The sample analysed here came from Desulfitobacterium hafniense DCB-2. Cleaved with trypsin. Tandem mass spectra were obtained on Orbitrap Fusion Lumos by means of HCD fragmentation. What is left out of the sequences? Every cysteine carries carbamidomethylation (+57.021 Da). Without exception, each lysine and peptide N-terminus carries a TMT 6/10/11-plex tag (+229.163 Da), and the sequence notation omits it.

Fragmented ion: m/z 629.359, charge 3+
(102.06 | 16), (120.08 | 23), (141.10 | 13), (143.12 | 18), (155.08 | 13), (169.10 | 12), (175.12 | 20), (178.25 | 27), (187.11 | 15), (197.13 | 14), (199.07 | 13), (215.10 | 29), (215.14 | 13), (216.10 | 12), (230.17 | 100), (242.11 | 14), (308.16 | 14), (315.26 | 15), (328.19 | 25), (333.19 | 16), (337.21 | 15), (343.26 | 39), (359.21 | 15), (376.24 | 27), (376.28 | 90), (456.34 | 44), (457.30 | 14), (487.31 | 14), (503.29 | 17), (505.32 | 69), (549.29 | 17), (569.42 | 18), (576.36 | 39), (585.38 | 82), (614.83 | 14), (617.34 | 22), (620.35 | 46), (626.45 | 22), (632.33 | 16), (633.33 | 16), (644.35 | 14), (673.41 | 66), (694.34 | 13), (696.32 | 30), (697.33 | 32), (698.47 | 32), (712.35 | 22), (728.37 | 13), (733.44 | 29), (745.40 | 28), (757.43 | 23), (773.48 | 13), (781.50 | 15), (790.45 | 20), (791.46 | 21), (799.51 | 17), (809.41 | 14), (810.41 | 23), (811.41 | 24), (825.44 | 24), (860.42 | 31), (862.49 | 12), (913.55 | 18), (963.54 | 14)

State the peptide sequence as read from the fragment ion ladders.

At charge 3+, a precursor m/z of 629.359 gives a neutral mass of 1885.055 Da.

Reading from the C-terminal end, the y series starts at water plus a proton (19.018):
y1 175.12: +156.10 = R
y3 333.19: +158.07 = possibly A + S, or G + T
y5 503.29: +170.10 = possibly A + V, or G + L/I
y6 617.34: +114.05 = N
y7 745.40: +128.06 = Q
y8 860.42: +115.02 = D
MH+ exceeds the last y ion by 1025.64, corresponding to an open gap

b series | from N-terminus | start H+ (1.007):
b1 343.26: +342.25 = L/I with the terminal +229.16
b2 456.34: +113.08 = L/I
b3 585.38: +129.04 = E
b4 698.47: +113.09 = L/I
b5 799.51: +101.04 = T
b6 913.55: +114.04 = N

Joining the ladders at b 913.55 and y 860.42: 113.10 = L/I

The steps fix LLELTNLDQN[170.10 Da][158.07 Da]R, where a mass stands for residues that they leave open. Each L may be isoleucine.

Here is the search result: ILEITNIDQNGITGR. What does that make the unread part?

170.10 Da is GI, whose residues add up to 170.106.
158.07 Da is TG, whose residues add up to 158.069.
Total: 1885.047 Da calculated, 1885.055 Da from the precursor.

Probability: 99%
Matched peaks: 102.06 imm(E); 175.12 y1; 230.17 cleaved tag; 315.26 a1; 333.19 y3; 343.26 b1; 456.34 b2; 503.29 y5; 585.38 b3; 617.34 y6; 698.47 b4; 728.37 y7-NH3; 745.40 y7; 781.50 b5-H2O; 799.51 b5; 860.42 y8; 913.55 b6